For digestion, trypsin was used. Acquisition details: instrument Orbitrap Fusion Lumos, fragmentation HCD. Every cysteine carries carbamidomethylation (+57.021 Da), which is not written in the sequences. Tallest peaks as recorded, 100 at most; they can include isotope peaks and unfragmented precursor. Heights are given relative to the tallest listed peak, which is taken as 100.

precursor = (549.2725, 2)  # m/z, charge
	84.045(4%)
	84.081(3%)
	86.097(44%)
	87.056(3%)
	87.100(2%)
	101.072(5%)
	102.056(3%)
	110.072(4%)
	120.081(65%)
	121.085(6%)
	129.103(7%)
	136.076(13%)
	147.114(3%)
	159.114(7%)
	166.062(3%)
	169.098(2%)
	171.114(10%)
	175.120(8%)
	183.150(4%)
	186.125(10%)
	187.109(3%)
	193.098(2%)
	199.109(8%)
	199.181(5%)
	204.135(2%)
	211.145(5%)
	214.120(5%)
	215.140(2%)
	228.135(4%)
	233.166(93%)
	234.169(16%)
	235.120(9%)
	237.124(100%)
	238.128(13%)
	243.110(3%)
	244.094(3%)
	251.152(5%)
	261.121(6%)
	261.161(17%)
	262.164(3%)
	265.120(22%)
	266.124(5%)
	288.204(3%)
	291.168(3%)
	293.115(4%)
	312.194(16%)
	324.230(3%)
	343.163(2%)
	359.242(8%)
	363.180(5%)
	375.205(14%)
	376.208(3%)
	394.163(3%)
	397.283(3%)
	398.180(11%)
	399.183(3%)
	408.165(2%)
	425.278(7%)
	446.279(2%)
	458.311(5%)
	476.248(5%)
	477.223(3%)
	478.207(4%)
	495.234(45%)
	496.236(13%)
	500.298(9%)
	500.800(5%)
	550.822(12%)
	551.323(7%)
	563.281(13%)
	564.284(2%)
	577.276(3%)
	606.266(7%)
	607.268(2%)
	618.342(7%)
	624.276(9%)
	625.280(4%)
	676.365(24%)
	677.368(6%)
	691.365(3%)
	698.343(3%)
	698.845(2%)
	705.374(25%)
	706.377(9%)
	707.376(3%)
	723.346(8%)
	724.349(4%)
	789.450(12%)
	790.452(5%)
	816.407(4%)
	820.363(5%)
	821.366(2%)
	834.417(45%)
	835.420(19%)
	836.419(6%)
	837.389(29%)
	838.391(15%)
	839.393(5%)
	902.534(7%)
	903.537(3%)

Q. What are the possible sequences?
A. FINVEPHQN
Reliability: secure, 99%

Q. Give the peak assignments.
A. y2 261.121; y3 398.180; y4 495.234; y5 624.276; y6 723.346; y7 837.389; b2 261.161; b3 375.205; y2-H2O 243.110; y2-NH3 244.094; y4-H2O 477.223; y4-NH3 478.207; y5-H2O 606.266; y7-NH3 820.363; a2 233.166; internal NV-CO 186.125; internal NV 214.120; internal IN 228.135; internal PH 235.120; internal HQ 266.124; internal NVE 343.163; internal PHQ 363.180; immonium E-H2O 84.045; immonium L/I 86.097; immonium N 87.056; immonium Q 101.072; immonium E 102.056; immonium H 110.072; immonium F 120.081; immonium L/I 13C 87.100; immonium F 13C 121.085; a2 13C 234.169; b2 13C 262.164; b3 13C 376.208; y3 13C 399.183; y4 13C 496.236; y5-H2O 13C 607.268; y5 13C 625.280; y6 13C 724.349; y7-NH3 13C 821.366; y7 13C 838.391; y7 13C2 839.393

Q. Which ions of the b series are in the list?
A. b2 and b3.

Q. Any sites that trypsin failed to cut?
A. No missed cleavages.